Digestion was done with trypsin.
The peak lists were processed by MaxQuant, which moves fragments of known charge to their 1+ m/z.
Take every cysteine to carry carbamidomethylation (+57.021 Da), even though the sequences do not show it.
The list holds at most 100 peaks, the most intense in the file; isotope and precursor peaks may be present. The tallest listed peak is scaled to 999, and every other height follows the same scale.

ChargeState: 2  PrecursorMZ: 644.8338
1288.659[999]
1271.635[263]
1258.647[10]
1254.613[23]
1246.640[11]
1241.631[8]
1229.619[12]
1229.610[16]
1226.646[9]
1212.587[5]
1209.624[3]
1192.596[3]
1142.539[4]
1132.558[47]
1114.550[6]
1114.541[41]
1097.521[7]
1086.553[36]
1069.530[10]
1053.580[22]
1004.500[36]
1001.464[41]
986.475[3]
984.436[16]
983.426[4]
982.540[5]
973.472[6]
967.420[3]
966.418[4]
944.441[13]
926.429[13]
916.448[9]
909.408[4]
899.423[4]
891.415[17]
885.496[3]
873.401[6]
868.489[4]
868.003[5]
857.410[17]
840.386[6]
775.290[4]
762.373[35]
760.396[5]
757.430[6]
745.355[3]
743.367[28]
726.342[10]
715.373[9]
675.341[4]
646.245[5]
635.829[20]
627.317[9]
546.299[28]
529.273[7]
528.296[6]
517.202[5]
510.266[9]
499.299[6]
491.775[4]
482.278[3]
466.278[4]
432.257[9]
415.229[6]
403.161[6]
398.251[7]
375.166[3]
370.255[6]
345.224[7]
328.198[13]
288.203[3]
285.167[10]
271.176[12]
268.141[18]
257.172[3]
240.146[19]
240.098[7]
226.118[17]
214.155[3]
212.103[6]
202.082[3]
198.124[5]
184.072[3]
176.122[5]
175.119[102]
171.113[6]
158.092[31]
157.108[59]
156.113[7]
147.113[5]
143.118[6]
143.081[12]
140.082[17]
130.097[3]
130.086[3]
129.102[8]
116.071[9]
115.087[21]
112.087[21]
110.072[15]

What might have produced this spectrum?
#1 RQLESENSGLR (confidence 0.99)

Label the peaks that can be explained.
112.09: Imm-R-NH3; 157.11: y1-H2O; 158.09: y1-NH3; 175.12: y1; 176.12: y1 isotope; 257.17: a2; 268.14: b2-NH3; 271.18: y2-NH3; 285.17: b2; 288.20: y2; 328.20: y3-NH3; 345.22: y3; 370.26: a3; 398.25: b3; 415.23: y4-NH3; 432.26: y4; 510.27: b4-NH3; 529.27: y5-NH3; 546.30: y5; 635.83: precursor-H2O++; 675.34: y6; 715.37: a6; 726.34: b6-NH3; 743.37: b6; 762.37: y7; 840.39: b7-NH3; 857.41: b7; 873.40: y8-H2O; 891.42: y8; 916.45: a8; 926.43: b8-H2O; 944.44: b8; 973.47: a9; 984.44: b9-NH3; 1001.46: b9; 1004.50: y9; 1086.55: a10; 1097.52: b10-NH3; 1114.54: b10; 1132.56: y10; 1288.66: precursor